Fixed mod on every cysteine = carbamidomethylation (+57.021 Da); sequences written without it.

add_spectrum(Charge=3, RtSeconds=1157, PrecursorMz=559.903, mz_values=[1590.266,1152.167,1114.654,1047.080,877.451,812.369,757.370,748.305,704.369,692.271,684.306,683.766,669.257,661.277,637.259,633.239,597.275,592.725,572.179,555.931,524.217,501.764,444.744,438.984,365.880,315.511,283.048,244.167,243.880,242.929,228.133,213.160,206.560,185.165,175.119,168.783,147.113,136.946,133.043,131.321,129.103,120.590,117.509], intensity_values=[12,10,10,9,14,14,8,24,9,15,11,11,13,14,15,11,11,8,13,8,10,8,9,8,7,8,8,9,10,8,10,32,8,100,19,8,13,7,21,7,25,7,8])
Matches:
1. LVEACNDQSHSM[Oxidation]DR [0.90]
Mods: oxidation on M12 | Calculated monoisotopic mass: 1676.6883 Da | Matched intensity: 45% | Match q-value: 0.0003 | Protein: Myotubularin-related protein 9 (MTMR9, A0A671VPJ0) | Protein's organism: Sparus aurata | Order taken from the database: L1-V2, E3-A4, C5-Q8, S11-D13
Fragment assignments:
185.165: a2
213.160: b2
748.305: y6
133.043: imm. C(cam)
175.119: y1
812.369: y7-CH4SO
661.277: y5
684.306: y6-CH4SO
597.275: y5-CH4SO
633.239: y10++
524.217: y4

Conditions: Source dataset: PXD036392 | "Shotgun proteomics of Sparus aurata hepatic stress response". The sample under study is from Sparus aurata. Conditions of this sample: material: liver; trial: net handling; time: 45 days. Enzyme used for proteolysis: trypsin. Instrument for these spectra: Q Exactive.